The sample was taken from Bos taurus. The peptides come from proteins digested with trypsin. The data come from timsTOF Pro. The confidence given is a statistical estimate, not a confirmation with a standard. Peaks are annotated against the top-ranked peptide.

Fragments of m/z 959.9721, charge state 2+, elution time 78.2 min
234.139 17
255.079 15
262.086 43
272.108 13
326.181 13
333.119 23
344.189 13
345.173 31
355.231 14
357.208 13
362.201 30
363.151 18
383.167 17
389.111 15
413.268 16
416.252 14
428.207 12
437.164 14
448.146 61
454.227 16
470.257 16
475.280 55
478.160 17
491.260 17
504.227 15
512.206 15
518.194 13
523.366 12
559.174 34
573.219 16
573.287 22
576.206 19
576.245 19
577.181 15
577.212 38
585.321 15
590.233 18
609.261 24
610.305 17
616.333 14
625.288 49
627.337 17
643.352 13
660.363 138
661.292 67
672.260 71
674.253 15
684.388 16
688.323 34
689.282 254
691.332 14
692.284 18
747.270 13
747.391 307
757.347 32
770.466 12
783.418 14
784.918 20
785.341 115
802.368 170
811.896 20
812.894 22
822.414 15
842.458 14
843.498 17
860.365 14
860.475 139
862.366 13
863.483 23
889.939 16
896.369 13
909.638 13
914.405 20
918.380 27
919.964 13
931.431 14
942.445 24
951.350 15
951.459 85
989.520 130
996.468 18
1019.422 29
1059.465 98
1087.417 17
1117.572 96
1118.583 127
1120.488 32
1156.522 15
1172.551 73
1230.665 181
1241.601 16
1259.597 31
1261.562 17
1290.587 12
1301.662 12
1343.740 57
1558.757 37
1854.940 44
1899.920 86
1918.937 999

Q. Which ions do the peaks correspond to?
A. [(234.139, "y2"), (362.201, "y3"), (475.280, "y4"), (660.363, "y6"), (747.391, "y7"), (860.475, "y8"), (989.520, "y9"), (1117.572, "y10"), (1230.665, "y11"), (1343.740, "y12"), (262.086, "b2"), (333.119, "b3"), (448.146, "b4"), (576.206, "b5"), (689.282, "b6"), (802.368, "b7"), (1059.465, "b9"), (1172.551, "b10"), (1259.597, "b11"), (344.189, "y3-H2O"), (345.173, "y3-NH3"), (585.321, "y5-H2O"), (842.458, "y8-H2O"), (784.918, "y14-H2O^2+"), (512.206, "b5-CH4SO"), (559.174, "b5-NH3"), (625.288, "b6-CH4SO"), (672.260, "b6-NH3"), (785.341, "b7-NH3"), (661.292, "a6"), (951.459, "precursor-NH3^2+"), (1918.937, "precursor"), (355.231, "int(QII)"), (428.207, "int(ADQI)"), (470.257, "int(DQII)"), (1118.583, "y10 isotope")]

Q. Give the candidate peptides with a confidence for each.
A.
1) NM(+15.99)ADQIIQEISGQIQSK | 99%